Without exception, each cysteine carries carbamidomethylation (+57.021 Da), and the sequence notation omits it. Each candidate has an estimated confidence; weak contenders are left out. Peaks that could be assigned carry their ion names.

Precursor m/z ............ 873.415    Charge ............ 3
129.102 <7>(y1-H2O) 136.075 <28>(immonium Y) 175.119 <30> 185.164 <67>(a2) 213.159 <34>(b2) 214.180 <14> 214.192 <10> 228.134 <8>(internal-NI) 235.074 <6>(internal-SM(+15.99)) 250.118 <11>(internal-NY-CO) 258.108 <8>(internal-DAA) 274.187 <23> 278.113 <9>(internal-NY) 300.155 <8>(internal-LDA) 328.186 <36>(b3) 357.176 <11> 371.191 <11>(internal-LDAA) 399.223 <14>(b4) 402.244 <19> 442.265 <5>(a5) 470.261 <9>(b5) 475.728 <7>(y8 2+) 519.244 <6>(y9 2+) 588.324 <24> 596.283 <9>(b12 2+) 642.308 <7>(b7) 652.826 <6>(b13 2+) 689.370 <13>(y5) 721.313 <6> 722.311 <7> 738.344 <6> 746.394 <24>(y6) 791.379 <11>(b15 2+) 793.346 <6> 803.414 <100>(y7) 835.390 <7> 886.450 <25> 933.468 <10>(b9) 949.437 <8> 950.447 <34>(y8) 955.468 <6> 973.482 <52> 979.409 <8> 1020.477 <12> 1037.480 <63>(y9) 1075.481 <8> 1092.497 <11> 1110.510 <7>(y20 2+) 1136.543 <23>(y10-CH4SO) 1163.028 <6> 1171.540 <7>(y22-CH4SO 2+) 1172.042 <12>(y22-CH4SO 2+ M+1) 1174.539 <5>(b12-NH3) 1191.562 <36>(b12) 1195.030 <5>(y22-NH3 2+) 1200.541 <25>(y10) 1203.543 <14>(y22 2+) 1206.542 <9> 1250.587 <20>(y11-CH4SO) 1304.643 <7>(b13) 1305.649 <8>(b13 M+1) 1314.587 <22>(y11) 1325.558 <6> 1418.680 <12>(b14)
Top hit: VLDAAGDKYSGNINYSM(+15.99)GGT(+27.99)WQVK 0.55
Measured neutral mass: 2617.223 Da

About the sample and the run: Conditions of this sample: organism: microbial mat metagenome (Epsilon- and Gammaproteobacteria); material: filamentous microbial biofilm; setting: shallow-water marine gas vent, about 3 m depth; extract: total protein, Laemmli buffer and urea, in-gel trypsin digest; method: label-free nanoLC-MS/MS, C18, Q Exactive HF, data-dependent acquisition. The protease here was trypsin.